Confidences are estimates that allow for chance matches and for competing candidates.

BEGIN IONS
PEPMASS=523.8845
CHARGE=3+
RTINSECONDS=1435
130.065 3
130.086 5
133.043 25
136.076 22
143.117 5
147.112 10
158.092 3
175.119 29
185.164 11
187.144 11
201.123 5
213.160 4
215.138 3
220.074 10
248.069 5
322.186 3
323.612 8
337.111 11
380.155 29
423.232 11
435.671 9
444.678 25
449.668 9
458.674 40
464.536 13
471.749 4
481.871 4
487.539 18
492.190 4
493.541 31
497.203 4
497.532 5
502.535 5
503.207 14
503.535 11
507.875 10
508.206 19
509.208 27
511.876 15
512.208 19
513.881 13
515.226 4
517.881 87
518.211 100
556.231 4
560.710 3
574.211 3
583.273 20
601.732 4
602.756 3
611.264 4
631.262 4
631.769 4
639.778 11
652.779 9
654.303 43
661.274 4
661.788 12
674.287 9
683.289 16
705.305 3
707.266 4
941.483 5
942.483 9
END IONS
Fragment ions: a1 133.043; y1-17 158.092; y1 175.119; internal SL 201.123; a2 220.074; b2 248.069; y2 322.186; y3 423.232; y8-18^2+ 515.226; p-18^3+ 517.881; p-17^3+ 518.211; y4 583.273; y10-17^2+ 602.756; y10^2+ 611.264; y11-18^2+ 652.779; y5 654.303; y11^2+ 661.788; y12^2+ 705.305
Likeliest peptide: C(cam)STSSLLEAC(cam)TFR with a calcium ion in place of two protons (+37.947 Da); the site is not settled
Est. probability: 0.90
Measured neutral mass: 1568.632 Da

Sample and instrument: The sample was prepared from Homo sapiens. Cleaved with trypsin. How were the spectra acquired? On Q Exactive, using HCD.